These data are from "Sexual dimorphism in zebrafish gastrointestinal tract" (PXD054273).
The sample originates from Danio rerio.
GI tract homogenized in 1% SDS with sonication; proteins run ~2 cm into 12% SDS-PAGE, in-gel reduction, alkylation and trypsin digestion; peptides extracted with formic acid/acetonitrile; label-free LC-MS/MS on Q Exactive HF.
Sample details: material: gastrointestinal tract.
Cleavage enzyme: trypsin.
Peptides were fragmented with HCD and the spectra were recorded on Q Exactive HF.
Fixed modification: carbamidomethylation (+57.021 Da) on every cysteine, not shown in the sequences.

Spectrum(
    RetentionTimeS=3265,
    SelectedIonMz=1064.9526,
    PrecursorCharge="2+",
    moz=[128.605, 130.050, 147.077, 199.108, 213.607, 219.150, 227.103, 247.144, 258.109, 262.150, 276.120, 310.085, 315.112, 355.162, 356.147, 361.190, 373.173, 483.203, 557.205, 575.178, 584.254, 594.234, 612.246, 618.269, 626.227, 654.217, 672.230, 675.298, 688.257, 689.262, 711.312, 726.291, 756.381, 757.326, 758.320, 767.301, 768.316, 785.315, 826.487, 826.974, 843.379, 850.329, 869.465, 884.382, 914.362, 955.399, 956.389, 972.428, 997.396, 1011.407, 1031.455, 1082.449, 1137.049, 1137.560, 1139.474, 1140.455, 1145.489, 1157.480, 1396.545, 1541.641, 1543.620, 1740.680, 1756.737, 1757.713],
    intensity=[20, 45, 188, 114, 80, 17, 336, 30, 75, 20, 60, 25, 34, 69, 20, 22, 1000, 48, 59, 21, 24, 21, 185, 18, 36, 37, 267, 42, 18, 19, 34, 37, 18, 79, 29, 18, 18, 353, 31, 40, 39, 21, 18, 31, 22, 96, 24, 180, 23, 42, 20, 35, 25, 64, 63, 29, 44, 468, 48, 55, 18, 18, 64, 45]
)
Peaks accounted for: y1-NH3 = 130.050 | y1 = 147.077 | EP-CO internal = 199.108 | a2 = 219.150 | EP internal = 227.103 | b2 = 247.144 | y2-H2O = 258.109 | y2 = 276.120 | PCG internal = 315.112 | y3-H2O = 355.162 | y3-NH3 = 356.147 | b3 = 361.190 | y3 = 373.173 | PCGPA internal = 483.203 | PPSCD internal = 557.205 | PSCDD internal = 575.178 | y5-NH3 = 584.254 | PCGPAE internal = 612.246 | b5 = 618.269 | PPSCDD internal = 672.230 | b6 = 675.298 | b8 = 843.379 | b9-NH3 = 955.399 | b9 = 972.428 | y10-H2O = 1139.474 | y10-NH3 = 1140.455 | y10 = 1157.480 | b16 = 1756.737
Best match: VFNPCGPAEPPSCDDIPEQ, almost certain, 99%
Modified residues: only the fixed ones
Mass error: +1.4 ppm
Intensity explained: 71%
Backbone bonds with an ion: 9 of 18
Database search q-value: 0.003
Protein match: Mucin-5B (muc2.1, A0AC58IXE6)
Protein positions: 2899-2917
Peptide ends: one end was not made by the enzyme
Order taken from the database: V1-F2, P4-C5, P7-A8, P10-I16